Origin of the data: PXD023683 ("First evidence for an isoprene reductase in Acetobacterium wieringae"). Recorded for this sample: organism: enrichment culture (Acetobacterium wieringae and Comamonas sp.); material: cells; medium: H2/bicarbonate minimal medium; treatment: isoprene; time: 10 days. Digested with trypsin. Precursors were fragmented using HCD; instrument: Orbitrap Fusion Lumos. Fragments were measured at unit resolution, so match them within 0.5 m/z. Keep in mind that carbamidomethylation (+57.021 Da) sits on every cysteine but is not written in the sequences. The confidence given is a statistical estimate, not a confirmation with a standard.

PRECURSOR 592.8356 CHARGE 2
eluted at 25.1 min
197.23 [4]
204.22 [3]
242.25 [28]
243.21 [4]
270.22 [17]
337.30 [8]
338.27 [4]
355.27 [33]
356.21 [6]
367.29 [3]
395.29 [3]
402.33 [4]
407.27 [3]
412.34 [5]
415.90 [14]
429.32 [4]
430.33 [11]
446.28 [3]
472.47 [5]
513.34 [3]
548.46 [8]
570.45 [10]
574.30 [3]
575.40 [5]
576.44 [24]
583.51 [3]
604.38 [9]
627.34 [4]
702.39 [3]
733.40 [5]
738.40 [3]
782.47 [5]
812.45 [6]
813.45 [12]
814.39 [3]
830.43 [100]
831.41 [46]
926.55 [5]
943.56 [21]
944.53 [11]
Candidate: LKIPEGTQNGK (99%)
PTMs: none | Formula: C51H89N15O17 | Calculated mass: 1183.6561 Da
Annotation: {"204.22": "y2", "242.25": "b2", "337.30": "b3-18", "355.27": "b3", "356.21": "b3 13C", "367.29": "y7^2", "415.90": "y8^2", "429.32": "y4-17", "446.28": "y4", "472.47": "y9^2", "604.38": "y6", "733.40": "y7", "812.45": "y8-18", "813.45": "y8-17", "814.39": "y8-17 13C", "830.43": "y8", "831.41": "y8 13C", "926.55": "y9-17", "943.56": "y9", "944.53": "y9 13C"}